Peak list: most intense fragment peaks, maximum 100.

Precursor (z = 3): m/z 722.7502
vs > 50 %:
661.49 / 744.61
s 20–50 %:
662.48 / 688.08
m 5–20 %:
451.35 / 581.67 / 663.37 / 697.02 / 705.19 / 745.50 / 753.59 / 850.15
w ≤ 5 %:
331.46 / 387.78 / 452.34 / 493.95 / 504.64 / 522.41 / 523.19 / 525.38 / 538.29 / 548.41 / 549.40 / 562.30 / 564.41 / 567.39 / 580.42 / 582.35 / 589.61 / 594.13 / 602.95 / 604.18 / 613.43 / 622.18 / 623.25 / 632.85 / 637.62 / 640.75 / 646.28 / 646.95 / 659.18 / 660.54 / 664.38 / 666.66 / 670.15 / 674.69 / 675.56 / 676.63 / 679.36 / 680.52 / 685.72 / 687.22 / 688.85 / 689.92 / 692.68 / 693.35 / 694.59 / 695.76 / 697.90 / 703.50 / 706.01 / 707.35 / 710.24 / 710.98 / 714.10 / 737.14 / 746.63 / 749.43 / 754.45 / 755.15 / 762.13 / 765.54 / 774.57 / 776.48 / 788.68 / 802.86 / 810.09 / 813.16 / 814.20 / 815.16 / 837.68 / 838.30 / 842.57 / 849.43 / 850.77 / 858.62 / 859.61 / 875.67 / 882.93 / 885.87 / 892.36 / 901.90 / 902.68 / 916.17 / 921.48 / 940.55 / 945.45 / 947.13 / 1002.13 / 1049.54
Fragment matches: y1 +K(+304.21) 451.35, y2 +L 564.41, y3 +P 661.49, y4 +I 774.57, b6 1049.54, b9(2+) +LET 697.02, b10(2+) +I 753.59, b9-18(2+) 688.08, b10-18(2+) 744.61, y1+i 452.34, y3+i 662.48
Sequence: (+304.21)-IDC(+57.02)DIQLETIPLK(+304.21)
Probability correct: 0.99
Not ruled out: none
Modified residues: a TMTpro tag on the N-terminus, carbamidomethylation on C3 and a TMTpro tag on K13
Calculated monoisotopic mass: 2165.2263 Da
Error: +1.1 ppm
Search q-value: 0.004
From protein: Intermembrane lipid transfer protein VPS13D (VPS13D, Q5THJ4)
Protein positions: 265-277
Species: Homo sapiens
Stretches of unproven order: I1-Q6, L7-T9

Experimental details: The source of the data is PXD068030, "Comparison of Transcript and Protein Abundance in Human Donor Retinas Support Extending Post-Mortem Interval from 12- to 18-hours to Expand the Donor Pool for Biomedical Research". Sample organism: Homo sapiens. Experimental condition: material: retina (macular punch inferior to fovea); mixed in multiplex: post-mortem interval 12 h and 18 h, 7 donors; fraction: high pH fraction 27% acetonitrile. Enzymatic digestion was performed using trypsin. The mass spectrometer used was Orbitrap Eclipse, with CID as the fragmentation method. Fragment m/z values are accurate only to about 0.5.